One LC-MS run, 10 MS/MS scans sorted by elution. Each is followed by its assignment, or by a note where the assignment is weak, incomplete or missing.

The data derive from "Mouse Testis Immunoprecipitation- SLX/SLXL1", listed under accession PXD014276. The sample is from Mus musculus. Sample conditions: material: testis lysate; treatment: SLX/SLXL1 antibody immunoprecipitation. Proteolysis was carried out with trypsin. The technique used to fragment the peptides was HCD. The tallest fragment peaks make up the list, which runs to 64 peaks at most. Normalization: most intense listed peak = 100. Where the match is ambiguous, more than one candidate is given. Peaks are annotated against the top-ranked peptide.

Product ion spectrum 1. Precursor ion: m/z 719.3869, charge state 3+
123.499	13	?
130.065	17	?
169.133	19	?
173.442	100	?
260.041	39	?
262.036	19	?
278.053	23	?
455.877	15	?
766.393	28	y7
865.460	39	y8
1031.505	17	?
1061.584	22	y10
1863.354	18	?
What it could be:
  TVIAHTSPWTPVVTTSTQTK via the M+1 peak (weak, 60%)
  something else (weak, 40%)

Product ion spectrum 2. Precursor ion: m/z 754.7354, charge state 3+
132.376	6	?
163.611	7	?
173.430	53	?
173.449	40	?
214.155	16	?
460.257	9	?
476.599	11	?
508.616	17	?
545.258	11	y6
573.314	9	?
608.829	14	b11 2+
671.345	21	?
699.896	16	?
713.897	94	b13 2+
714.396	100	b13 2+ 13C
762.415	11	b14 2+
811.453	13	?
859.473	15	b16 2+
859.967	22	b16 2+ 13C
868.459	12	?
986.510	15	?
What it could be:
  SRPPEERPPGLPLPPPPPSSSA (weak, 60%)
  something else (weak, 40%)

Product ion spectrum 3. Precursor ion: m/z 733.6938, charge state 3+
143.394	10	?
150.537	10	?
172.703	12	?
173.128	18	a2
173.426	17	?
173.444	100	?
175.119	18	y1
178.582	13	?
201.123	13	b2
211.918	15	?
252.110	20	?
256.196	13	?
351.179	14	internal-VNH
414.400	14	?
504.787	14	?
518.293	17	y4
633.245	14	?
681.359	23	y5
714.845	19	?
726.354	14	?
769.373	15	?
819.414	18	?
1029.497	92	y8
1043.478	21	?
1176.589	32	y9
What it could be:
  LSDDQIVNHFPNHYELTR via the M+1 peak (strong, 90%)
Modifications: none
Intensity explained: 40%
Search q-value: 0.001

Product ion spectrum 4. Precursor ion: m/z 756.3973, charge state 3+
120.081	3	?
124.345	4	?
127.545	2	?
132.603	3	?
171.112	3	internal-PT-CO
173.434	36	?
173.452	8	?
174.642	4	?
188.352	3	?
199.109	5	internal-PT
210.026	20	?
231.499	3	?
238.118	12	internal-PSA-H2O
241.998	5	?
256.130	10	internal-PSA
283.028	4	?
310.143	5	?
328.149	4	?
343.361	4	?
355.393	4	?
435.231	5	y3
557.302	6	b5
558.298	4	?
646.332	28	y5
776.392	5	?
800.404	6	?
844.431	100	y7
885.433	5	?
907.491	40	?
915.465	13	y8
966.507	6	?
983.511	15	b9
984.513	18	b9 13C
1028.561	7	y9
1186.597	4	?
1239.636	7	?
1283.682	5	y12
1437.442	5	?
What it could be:
  DKLEAPETVPSALAPTPNPYR via the M+1 peak (strong, 90%)
Modifications: none
Intensity explained: 54%
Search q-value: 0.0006

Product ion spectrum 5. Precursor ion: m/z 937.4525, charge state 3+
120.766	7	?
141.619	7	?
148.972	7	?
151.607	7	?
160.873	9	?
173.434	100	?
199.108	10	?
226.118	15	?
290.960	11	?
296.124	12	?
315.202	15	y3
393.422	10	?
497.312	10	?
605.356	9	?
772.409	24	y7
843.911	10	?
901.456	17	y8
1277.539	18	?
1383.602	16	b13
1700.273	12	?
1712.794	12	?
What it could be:
  GVGMPVHAYMDPQPSELVEPTC[Carbamidomethyl]VPAK via the M+1 peak (weak, 60%)
  something else (weak, 40%)

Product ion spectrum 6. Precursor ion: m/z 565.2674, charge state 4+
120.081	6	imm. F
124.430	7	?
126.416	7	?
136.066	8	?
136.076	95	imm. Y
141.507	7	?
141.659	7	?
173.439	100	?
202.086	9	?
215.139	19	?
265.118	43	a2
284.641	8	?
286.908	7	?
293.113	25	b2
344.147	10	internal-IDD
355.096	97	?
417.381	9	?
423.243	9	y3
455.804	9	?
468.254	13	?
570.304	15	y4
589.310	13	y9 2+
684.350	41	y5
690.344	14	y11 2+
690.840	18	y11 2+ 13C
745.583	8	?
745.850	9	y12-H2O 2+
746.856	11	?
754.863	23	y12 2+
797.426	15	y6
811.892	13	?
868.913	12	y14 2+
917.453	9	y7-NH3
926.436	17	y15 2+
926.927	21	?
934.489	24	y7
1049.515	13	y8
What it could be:
  YEIDDIESDKDHINFFTR via the M+1 peak (very strong, 99%)
Modifications: none
Intensity explained: 54%
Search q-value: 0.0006

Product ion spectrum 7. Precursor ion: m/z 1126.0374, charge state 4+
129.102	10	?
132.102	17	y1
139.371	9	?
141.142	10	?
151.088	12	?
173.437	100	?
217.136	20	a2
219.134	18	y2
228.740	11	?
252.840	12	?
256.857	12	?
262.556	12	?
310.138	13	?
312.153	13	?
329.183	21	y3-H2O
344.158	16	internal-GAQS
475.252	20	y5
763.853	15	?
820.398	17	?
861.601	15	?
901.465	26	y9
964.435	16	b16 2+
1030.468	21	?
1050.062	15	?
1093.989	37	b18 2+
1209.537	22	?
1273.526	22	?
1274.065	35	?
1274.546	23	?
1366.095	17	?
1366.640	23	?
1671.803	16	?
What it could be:
  MIEEEQKNHLSGEIC[Carbamidomethyl]EMQTEELAGNSQILKEPETVGAQSI via the M+1 peak (weak, 55%)
  something else (weak, 45%)

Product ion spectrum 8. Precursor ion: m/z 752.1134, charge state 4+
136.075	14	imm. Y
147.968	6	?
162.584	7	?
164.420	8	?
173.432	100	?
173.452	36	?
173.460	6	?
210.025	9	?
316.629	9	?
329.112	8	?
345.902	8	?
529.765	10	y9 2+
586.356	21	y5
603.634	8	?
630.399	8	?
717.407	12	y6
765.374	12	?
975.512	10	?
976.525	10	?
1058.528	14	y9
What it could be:
  DC[Carbamidomethyl]IHTVLKEELASAEYSPDEMPQLTK via the M+1 peak (weak, 60%)
  something else (weak, 40%)

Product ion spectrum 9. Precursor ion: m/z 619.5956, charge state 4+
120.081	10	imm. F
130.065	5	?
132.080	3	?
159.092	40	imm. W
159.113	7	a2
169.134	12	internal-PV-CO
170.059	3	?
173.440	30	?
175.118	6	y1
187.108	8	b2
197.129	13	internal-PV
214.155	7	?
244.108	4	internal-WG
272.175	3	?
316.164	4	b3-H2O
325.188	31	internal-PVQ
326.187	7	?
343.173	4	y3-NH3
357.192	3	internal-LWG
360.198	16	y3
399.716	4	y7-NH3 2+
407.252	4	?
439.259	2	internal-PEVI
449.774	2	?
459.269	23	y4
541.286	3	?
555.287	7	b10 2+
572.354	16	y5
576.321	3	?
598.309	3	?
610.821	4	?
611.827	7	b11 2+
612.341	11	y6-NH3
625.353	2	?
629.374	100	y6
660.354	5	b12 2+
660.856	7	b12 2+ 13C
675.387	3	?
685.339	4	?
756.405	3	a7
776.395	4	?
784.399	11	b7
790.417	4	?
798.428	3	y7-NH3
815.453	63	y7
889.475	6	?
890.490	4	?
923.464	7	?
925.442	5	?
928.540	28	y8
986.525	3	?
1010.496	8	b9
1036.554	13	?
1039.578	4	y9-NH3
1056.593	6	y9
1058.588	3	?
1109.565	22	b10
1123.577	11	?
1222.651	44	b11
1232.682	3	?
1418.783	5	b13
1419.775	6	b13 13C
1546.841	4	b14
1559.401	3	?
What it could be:
  VSFVDVHPEVIPVQLWGLVGQR via the M+1 peak (very strong, 99%)
Modifications: none
Intensity explained: 79%
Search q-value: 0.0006

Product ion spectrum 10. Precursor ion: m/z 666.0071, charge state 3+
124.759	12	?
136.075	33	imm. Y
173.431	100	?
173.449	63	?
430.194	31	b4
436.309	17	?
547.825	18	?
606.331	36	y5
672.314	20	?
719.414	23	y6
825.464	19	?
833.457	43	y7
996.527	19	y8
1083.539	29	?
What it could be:
  N[Deamidated]TNVLEQLSYNIMQLSK (weak, 45%)
  NTN[Deamidated]VLEQLSYNIMQLSK (weak, 45%)